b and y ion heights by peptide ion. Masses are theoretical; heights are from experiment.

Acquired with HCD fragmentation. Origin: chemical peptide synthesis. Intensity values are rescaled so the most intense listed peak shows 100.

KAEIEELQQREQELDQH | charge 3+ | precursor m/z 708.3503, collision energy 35
156.077 (100%) y1
200.139 (9%) b2
284.135 (11%) y2
329.182 (11%) b3
399.162 (10%) y3
442.266 (5%) b4
512.246 (5%) y4
571.309 (3%) b5
613.330 (1%) b10^2
641.289 (2%) y5
655.808 (1%) y10^2
677.852 (1%) b11^2
700.351 (4%) b6
712.350 (3%) y11^2
741.881 (2%) b12^2
776.871 (4%) y12^2
806.402 (6%) b13^2
813.435 (2%) b7
841.392 (5%) y13^2
862.944 (2%) b14^2
897.935 (4%) y14^2
920.458 (10%) b15^2
941.494 (1%) b8
962.456 (4%) y15^2
984.487 (1%) b16^2
997.974 (5%) y16^2
1054.491 (1%) y8
1182.550 (2%) y9

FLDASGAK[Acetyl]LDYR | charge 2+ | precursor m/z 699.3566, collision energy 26
175.119 (4%) y1
261.160 (28%) b2
338.182 (28%) y2
376.187 (38%) b3
447.224 (8%) b4
453.209 (11%) y3
476.248 (7%) y8^2
511.767 (3%) y9^2
534.256 (6%) b5
566.293 (16%) y4
569.280 (3%) y10^2
591.277 (3%) b6
625.822 (5%) y11^2
662.314 (3%) b7
736.399 (21%) y5
807.436 (14%) y6
832.420 (4%) b8
864.457 (61%) y7
945.504 (1%) b9
951.489 (69%) y8
1022.527 (33%) y9
1060.531 (3%) b10
1137.553 (100%) y10
1250.638 (4%) y11

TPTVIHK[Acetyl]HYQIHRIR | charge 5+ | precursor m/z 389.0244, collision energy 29
175.119 (18%) y1
199.108 (13%) b2
222.656 (1%) y3^2
288.203 (2%) y2
291.185 (6%) y4^2
329.195 (6%) y7^3
347.727 (13%) y5^2
374.881 (9%) y8^3
411.756 (20%) y6^2
431.583 (16%) y9^3
477.269 (100%) y10^3
493.288 (45%) y7^2
514.964 (58%) y11^3
547.986 (19%) y12^3
561.818 (78%) y8^2
581.363 (2%) y4
581.669 (33%) y13^3
646.870 (92%) y9^2
715.400 (62%) y10^2
771.942 (34%) y11^2
821.476 (2%) y12^2

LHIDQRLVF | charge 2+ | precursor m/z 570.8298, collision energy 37
166.086 (5%) y1
251.150 (100%) b2
265.155 (1%) y2
364.234 (9%) b3
382.214 (15%) b6^2
438.756 (4%) b7^2
479.261 (3%) b4
488.290 (1%) b8^2
514.288 (34%) y8^2
534.340 (4%) y4
662.398 (75%) y5
763.421 (3%) b6
777.425 (41%) y6
890.509 (60%) y7
1027.568 (3%) y8

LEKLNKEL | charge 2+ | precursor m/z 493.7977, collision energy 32
132.102 (35%) y1
243.134 (100%) b2
261.145 (3%) y2
363.729 (11%) b6^2
371.229 (13%) b3
372.734 (61%) y6^2
389.239 (25%) y3
428.250 (59%) b7^2
437.256 (40%) y7^2
484.313 (48%) b4
503.282 (30%) y4
598.356 (17%) b5
616.366 (43%) y5
726.451 (21%) b6
744.461 (94%) y6
855.493 (17%) b7
873.504 (44%) y7

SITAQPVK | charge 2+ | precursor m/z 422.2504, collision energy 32
147.113 (15%) y1
201.123 (19%) b2
246.181 (5%) y2
302.171 (3%) b3
343.234 (87%) y3
471.293 (4%) y4
542.330 (13%) y5
643.377 (100%) y6

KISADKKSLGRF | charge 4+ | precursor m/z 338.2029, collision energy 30
166.086 (5%) y1
242.186 (2%) b2
246.650 (2%) y4^2
279.176 (3%) y7^3
322.187 (7%) y2
329.218 (5%) b3
354.214 (8%) y6^2
370.208 (5%) y10^3
379.209 (100%) y3
407.903 (4%) y11^3
418.261 (21%) y7^2
475.775 (11%) y8^2
492.293 (16%) y4
511.293 (13%) y9^2
515.282 (2%) b5
554.809 (48%) y10^2
579.325 (48%) y5
643.377 (2%) b6
707.420 (28%) y6

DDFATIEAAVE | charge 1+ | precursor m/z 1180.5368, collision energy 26
247.129 (16%) y2
378.130 (39%) b3
449.167 (69%) b4
518.246 (27%) y5
550.214 (100%) b5
663.298 (51%) b6
792.341 (61%) b7
863.378 (86%) b8
934.415 (53%) b9

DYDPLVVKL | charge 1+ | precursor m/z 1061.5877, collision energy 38
260.197 (49%) y2
279.098 (37%) b2
359.265 (16%) y3
394.124 (85%) b3
458.334 (5%) y4
491.177 (100%) b4
604.261 (40%) b5
668.471 (7%) y6
703.330 (23%) b6

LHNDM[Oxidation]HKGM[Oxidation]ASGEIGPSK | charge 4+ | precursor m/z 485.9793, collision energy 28
147.113 (7%) y1
166.102 (3%) y3^2
194.613 (8%) y4^2
234.145 (7%) y2
251.150 (35%) b2
331.198 (29%) y3
365.193 (2%) b3
366.160 (2%) b9^3
382.661 (1%) b6^2
388.219 (100%) y4
389.839 (4%) b10^3
418.850 (10%) b11^3
437.857 (4%) b12^3
480.220 (12%) b4
480.871 (14%) b13^3
487.899 (4%) y14^3
501.303 (48%) y5
548.737 (4%) b9^2
564.256 (5%) y16^3
584.255 (10%) b10^2
589.298 (2%) y12^2
609.942 (7%) y17^3
627.771 (7%) b11^2
630.346 (10%) y6
656.282 (19%) b12^2
687.367 (45%) y7
720.803 (56%) b13^2
764.314 (2%) b6
774.399 (6%) y8
777.345 (2%) b14^2
805.856 (1%) b15^2
845.436 (1%) y9

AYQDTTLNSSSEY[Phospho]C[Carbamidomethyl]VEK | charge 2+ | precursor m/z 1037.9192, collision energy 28
147.113 (9%) y1
235.108 (22%) b2
276.155 (21%) y2
363.166 (21%) b3
478.193 (8%) b4
535.254 (25%) y4
579.241 (9%) b5
778.284 (8%) y5
907.327 (10%) y6
920.869 (10%) y15^2
994.359 (40%) y7
1081.391 (59%) y8
1168.423 (78%) y9
1282.466 (100%) y10
1395.550 (49%) y11
1496.597 (28%) y12
1597.645 (12%) y13
1712.672 (22%) y14

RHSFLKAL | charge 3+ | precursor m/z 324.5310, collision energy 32
132.102 (71%) y1
147.587 (100%) b2^2
191.103 (26%) b3^2
203.139 (15%) y2
264.638 (10%) b4^2
294.167 (100%) b2
331.234 (39%) y3
381.199 (48%) b3
420.746 (12%) b7^2
444.318 (9%) y4
528.268 (80%) b4
641.352 (41%) b5
769.447 (6%) b6

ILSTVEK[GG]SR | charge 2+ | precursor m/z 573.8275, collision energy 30
175.119 (3%) y1
227.175 (27%) b2
262.151 (5%) y2
314.207 (5%) b3
366.704 (4%) y5^2
417.227 (2%) y6^2
460.743 (9%) y7^2
504.289 (8%) y3
517.285 (6%) y8^2
633.331 (29%) y4
732.400 (19%) y5
833.448 (18%) y6
920.480 (100%) y7
1033.564 (10%) y8